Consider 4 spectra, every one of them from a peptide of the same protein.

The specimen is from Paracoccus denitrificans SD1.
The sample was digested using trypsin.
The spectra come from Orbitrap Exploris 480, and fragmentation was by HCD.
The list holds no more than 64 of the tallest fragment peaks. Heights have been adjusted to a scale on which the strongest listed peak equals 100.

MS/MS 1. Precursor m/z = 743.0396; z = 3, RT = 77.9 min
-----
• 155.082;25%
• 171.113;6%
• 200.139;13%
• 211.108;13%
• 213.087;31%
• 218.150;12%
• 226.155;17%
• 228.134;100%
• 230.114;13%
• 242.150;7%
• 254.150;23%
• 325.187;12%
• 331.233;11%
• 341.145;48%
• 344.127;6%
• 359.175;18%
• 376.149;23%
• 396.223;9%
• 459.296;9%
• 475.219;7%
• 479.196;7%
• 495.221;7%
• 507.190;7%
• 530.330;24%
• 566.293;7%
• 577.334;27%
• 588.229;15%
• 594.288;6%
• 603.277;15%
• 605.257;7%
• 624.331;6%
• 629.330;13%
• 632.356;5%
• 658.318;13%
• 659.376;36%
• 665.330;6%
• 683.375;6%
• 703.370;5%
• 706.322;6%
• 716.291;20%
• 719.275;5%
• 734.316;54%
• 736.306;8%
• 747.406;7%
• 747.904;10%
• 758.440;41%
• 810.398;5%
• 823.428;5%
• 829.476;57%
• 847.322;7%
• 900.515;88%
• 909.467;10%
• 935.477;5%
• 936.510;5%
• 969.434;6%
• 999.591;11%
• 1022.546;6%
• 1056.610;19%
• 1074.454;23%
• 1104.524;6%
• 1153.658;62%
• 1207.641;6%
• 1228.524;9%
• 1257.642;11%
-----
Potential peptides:
  VQMPDYPDQPGVAAVEAQLAK (high, 99%)
Fragment assignments:
-----
• 155.082;25% "internal PG"
• 171.113;6% "internal VA"
• 200.139;13% "a2"
• 211.108;13% "b2-NH3"
• 213.087;31% "internal PD"
• 218.150;12% "y2"
• 226.155;17% "unknown"
• 228.134;100% "b2"
• 230.114;13% "unknown"
• 242.150;7% "internal QL"
• 254.150;23% "internal PGV"
• 325.187;12% "internal PGVA"
• 331.233;11% "y3"
• 341.145;48% "internal PDQ"
• 344.127;6% "internal MPD"
• 359.175;18% "b3"
• 376.149;23% "internal PDY"
• 396.223;9% "internal PGVAA"
• 459.296;9% "y4"
• 475.219;7% "unknown"
• 479.196;7% "unknown"
• 495.221;7% "internal PDQPG"
• 507.190;7% "internal MPDY"
• 530.330;24% "y5"
• 566.293;7% "unknown"
• 577.334;27% "y12 2+"
• 588.229;15% "internal PDYPD"
• 594.288;6% "internal PDQPGV"
• 603.277;15% "unknown"
• 605.257;7% "unknown"
• 624.331;6% "unknown"
• 629.330;13% "unknown"
• 632.356;5% "y13-H2O 2+"
• 658.318;13% "unknown"
• 659.376;36% "y6"
• 665.330;6% "unknown"
• 683.375;6% "unknown"
• 703.370;5% "unknown"
• 706.322;6% "a6"
• 716.291;20% "internal PDYPDQ"
• 719.275;5% "unknown"
• 734.316;54% "b6"
• 736.306;8% "unknown"
• 747.406;7% "y15 2+"
• 747.904;10% "y15 2+ isotope"
• 758.440;41% "y7"
• 810.398;5% "unknown"
• 823.428;5% "unknown"
• 829.476;57% "y8"
• 847.322;7% "unknown"
• 900.515;88% "y9"
• 909.467;10% "unknown"
• 935.477;5% "unknown"
• 936.510;5% "unknown"
• 969.434;6% "unknown"
• 999.591;11% "y10"
• 1022.546;6% "unknown"
• 1056.610;19% "y11"
• 1074.454;23% "b9"
• 1104.524;6% "unknown"
• 1153.658;62% "y12"
• 1207.641;6% "unknown"
• 1228.524;9% "b11"
• 1257.642;11% "unknown"
-----

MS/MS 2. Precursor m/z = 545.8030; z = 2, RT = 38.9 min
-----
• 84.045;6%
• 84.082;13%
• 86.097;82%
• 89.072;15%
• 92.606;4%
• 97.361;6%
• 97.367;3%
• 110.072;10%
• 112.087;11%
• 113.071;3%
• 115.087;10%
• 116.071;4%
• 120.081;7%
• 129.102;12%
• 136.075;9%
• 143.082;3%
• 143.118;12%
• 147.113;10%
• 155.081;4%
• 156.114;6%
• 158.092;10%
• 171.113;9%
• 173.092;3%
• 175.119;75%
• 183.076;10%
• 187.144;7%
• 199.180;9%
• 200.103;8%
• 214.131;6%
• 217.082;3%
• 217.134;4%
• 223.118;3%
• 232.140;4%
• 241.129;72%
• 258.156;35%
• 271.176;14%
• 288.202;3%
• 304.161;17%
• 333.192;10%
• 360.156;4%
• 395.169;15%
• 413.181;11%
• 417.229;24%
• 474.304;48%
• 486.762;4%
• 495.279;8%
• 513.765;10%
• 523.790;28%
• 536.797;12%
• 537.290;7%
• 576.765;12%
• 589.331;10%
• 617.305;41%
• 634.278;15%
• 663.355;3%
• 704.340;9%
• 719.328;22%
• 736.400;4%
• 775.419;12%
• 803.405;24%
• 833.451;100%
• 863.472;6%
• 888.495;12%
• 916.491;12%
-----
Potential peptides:
  TRPFDSVLR (high, 99%)
Fragment assignments:
-----
• 84.045;6% "unknown"
• 84.082;13% "unknown"
• 86.097;82% "immonium L/I"
• 89.072;15% "unknown"
• 92.606;4% "unknown"
• 97.361;6% "unknown"
• 97.367;3% "unknown"
• 110.072;10% "unknown"
• 112.087;11% "immonium R-NH3"
• 113.071;3% "unknown"
• 115.087;10% "unknown"
• 116.071;4% "unknown"
• 120.081;7% "immonium F"
• 129.102;12% "unknown"
• 136.075;9% "unknown"
• 143.082;3% "unknown"
• 143.118;12% "unknown"
• 147.113;10% "unknown"
• 155.081;4% "unknown"
• 156.114;6% "unknown"
• 158.092;10% "y1-NH3"
• 171.113;9% "unknown"
• 173.092;3% "unknown"
• 175.119;75% "y1"
• 183.076;10% "unknown"
• 187.144;7% "unknown"
• 199.180;9% "unknown"
• 200.103;8% "unknown"
• 214.131;6% "unknown"
• 217.082;3% "unknown"
• 217.134;4% "unknown"
• 223.118;3% "unknown"
• 232.140;4% "unknown"
• 241.129;72% "b2-NH3"
• 258.156;35% "b2"
• 271.176;14% "y2-NH3"
• 288.202;3% "y2"
• 304.161;17% "unknown"
• 333.192;10% "unknown"
• 360.156;4% "internal PFD"
• 395.169;15% "unknown"
• 413.181;11% "unknown"
• 417.229;24% "y7 2+"
• 474.304;48% "y4"
• 486.762;4% "y8-NH3 2+"
• 495.279;8% "y8 2+"
• 513.765;10% "unknown"
• 523.790;28% "unknown"
• 536.797;12% "p-H2O 2+"
• 537.290;7% "p-NH3 2+"
• 576.765;12% "unknown"
• 589.331;10% "y5"
• 617.305;41% "b5"
• 634.278;15% "unknown"
• 663.355;3% "unknown"
• 704.340;9% "b6"
• 719.328;22% "unknown"
• 736.400;4% "y6"
• 775.419;12% "unknown"
• 803.405;24% "b7"
• 833.451;100% "y7"
• 863.472;6% "unknown"
• 888.495;12% "a8"
• 916.491;12% "b8"
-----

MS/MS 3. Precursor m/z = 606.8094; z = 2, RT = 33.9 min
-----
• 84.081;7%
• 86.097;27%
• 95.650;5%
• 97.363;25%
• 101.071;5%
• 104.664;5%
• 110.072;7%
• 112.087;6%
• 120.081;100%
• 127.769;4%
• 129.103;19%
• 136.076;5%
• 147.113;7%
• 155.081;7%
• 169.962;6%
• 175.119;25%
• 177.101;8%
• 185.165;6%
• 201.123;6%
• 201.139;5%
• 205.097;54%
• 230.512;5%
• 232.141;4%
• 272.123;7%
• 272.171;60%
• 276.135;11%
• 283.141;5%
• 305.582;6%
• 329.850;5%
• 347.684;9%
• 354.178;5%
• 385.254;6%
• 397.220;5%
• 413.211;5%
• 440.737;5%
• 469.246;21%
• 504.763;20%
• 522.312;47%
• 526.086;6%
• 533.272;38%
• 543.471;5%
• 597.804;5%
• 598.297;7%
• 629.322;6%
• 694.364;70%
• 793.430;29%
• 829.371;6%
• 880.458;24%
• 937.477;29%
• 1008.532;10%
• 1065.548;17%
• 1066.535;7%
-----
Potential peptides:
  FGAGSVGDHLPR (high, 99%)
Fragment assignments:
-----
• 84.081;7% "unknown"
• 86.097;27% "immonium L/I"
• 95.650;5% "unknown"
• 97.363;25% "unknown"
• 101.071;5% "unknown"
• 104.664;5% "unknown"
• 110.072;7% "immonium H"
• 112.087;6% "immonium R-NH3"
• 120.081;100% "immonium F"
• 127.769;4% "unknown"
• 129.103;19% "unknown"
• 136.076;5% "unknown"
• 147.113;7% "unknown"
• 155.081;7% "unknown"
• 169.962;6% "unknown"
• 175.119;25% "y1"
• 177.101;8% "a2"
• 185.165;6% "unknown"
• 201.123;6% "unknown"
• 201.139;5% "unknown"
• 205.097;54% "b2"
• 230.512;5% "unknown"
• 232.141;4% "unknown"
• 272.123;7% "internal VGD"
• 272.171;60% "y2"
• 276.135;11% "b3"
• 283.141;5% "unknown"
• 305.582;6% "unknown"
• 329.850;5% "unknown"
• 347.684;9% "y6 2+"
• 354.178;5% "unknown"
• 385.254;6% "y3"
• 397.220;5% "y7 2+"
• 413.211;5% "unknown"
• 440.737;5% "y8 2+"
• 469.246;21% "y9 2+"
• 504.763;20% "y10 2+"
• 522.312;47% "y4"
• 526.086;6% "unknown"
• 533.272;38% "y11 2+"
• 543.471;5% "unknown"
• 597.804;5% "p-H2O 2+"
• 598.297;7% "p-NH3 2+"
• 629.322;6% "unknown"
• 694.364;70% "y6"
• 793.430;29% "y7"
• 829.371;6% "unknown"
• 880.458;24% "y8"
• 937.477;29% "y9"
• 1008.532;10% "y10"
• 1065.548;17% "y11"
• 1066.535;7% "unknown"
-----

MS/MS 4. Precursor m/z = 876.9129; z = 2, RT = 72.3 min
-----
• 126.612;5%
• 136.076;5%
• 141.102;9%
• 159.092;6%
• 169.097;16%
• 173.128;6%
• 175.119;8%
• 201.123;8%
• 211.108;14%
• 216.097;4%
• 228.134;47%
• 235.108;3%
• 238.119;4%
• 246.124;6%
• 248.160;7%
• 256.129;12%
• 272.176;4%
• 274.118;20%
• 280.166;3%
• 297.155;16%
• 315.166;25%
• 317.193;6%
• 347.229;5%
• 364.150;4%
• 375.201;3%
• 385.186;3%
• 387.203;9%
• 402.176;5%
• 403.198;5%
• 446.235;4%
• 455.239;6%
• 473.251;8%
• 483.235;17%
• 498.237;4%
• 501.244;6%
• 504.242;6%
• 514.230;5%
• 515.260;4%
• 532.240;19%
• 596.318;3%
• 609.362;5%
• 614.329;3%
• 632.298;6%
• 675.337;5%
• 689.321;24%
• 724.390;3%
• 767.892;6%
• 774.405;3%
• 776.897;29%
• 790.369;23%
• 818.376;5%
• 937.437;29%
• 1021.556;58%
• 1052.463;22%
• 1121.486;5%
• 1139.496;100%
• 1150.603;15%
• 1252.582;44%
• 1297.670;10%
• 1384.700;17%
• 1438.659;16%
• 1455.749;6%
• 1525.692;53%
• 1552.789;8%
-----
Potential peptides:
  VQSWISDFTGGEEAAR (high, 99%)
Fragment assignments:
-----
• 126.612;5% "unknown"
• 136.076;5% "unknown"
• 141.102;9% "unknown"
• 159.092;6% "immonium W"
• 169.097;16% "unknown"
• 173.128;6% "unknown"
• 175.119;8% "y1"
• 201.123;8% "unknown"
• 211.108;14% "b2-NH3"
• 216.097;4% "internal QS"
• 228.134;47% "b2"
• 235.108;3% "unknown"
• 238.119;4% "unknown"
• 246.124;6% "internal SW-CO"
• 248.160;7% "unknown"
• 256.129;12% "unknown"
• 272.176;4% "unknown"
• 274.118;20% "internal SW"
• 280.166;3% "unknown"
• 297.155;16% "b3-H2O"
• 315.166;25% "b3"
• 317.193;6% "y3"
• 347.229;5% "unknown"
• 364.150;4% "internal DFT"
• 375.201;3% "unknown"
• 385.186;3% "unknown"
• 387.203;9% "internal SWI"
• 402.176;5% "internal QSW"
• 403.198;5% "unknown"
• 446.235;4% "y4"
• 455.239;6% "unknown"
• 473.251;8% "a4"
• 483.235;17% "b4-H2O"
• 498.237;4% "unknown"
• 501.244;6% "b4"
• 504.242;6% "unknown"
• 514.230;5% "unknown"
• 515.260;4% "internal QSWI"
• 532.240;19% "unknown"
• 596.318;3% "b5-H2O"
• 609.362;5% "unknown"
• 614.329;3% "b5"
• 632.298;6% "y6"
• 675.337;5% "unknown"
• 689.321;24% "y7"
• 724.390;3% "unknown"
• 767.892;6% "unknown"
• 774.405;3% "unknown"
• 776.897;29% "unknown"
• 790.369;23% "y8"
• 818.376;5% "y15-H2O 2+"
• 937.437;29% "y9"
• 1021.556;58% "unknown"
• 1052.463;22% "y10"
• 1121.486;5% "y11-H2O"
• 1139.496;100% "y11"
• 1150.603;15% "unknown"
• 1252.582;44% "y12"
• 1297.670;10% "unknown"
• 1384.700;17% "unknown"
• 1438.659;16% "y13"
• 1455.749;6% "unknown"
• 1525.692;53% "y14"
• 1552.789;8% "unknown"
-----
Further peaks fit a co-eluting peptide: VTPASFEPSIDYVVTK (2+), giving b2 201.123, y2 248.160, y3 347.229, y5 609.362, y6 724.390, y9 1021.556, y10 1150.603, y11 1297.670, y12 1384.700, y14 1552.789

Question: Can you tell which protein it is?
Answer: Phospho-2-dehydro-3-deoxyheptonate aldolase (Pden_3934, A1B906).

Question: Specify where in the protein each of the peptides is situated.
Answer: VQMPDYPDQPGVAAVEAQLAK (37-57), VQSWISDFTGGEEAAR (203-218), FGAGSVGDHLPR (343-354), TRPFDSVLR (386-394).

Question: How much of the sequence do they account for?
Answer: 58 of 480 residues, which is 12%.